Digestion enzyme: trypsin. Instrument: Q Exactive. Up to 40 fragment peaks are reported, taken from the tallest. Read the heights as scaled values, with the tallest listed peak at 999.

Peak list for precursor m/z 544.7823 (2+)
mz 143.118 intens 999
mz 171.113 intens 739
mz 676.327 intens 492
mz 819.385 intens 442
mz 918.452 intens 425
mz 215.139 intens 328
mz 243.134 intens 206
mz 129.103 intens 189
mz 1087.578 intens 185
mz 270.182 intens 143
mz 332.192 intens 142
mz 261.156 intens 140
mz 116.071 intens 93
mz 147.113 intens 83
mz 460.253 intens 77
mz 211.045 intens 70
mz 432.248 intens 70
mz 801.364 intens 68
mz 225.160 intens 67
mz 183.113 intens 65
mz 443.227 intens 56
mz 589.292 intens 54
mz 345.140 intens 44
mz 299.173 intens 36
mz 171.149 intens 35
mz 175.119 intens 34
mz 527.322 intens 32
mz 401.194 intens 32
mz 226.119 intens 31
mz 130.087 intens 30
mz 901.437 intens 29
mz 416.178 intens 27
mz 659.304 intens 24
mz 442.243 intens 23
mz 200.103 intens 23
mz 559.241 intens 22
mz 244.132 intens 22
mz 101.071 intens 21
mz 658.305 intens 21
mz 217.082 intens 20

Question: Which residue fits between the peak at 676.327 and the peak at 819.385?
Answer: The spacing comes out at 143.058. That corresponds to glutamate (E) with methylation, residue mass 143.058.

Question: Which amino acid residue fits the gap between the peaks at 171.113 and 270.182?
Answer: Between the peaks lies a gap of 99.069, matching valine (V), for which the residue mass is 99.068.

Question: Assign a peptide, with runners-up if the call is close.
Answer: AVVE[Methyl]SEQANK
Confidence in the match: very likely, 90%

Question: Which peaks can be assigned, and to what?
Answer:
- a_2, 143.118
- b_2, 171.113
- y_6, 676.327
- y_7, 819.385
- y_8, 918.452
- internal VE[Methyl]-CO, 215.139
- internal VE[Methyl], 243.134
- y_1-H2O, 129.103
- b_3, 270.182
- y_3, 332.192
- y_2, 261.156
- y_1, 147.113
- y_4, 460.253
- y_4-NH3, 443.227
- y_5, 589.292
- internal SEQ, 345.140
- y_7-H2O²⁺, 401.194
- y_1-NH3, 130.087
- internal SEQA, 416.178
- y_6-NH3, 659.304
- y_4-H2O, 442.243
- internal QA, 200.103
- y_2-NH3, 244.132
- imm Q, 101.071
- internal SE, 217.082

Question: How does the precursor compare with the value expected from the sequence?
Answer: The m/z calculates to 544.7828, so the error is -0.8 ppm.

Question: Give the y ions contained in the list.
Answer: y1, y2, y3, y4, y5, y6, y7 and y8.

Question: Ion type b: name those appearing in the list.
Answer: b2 and b3.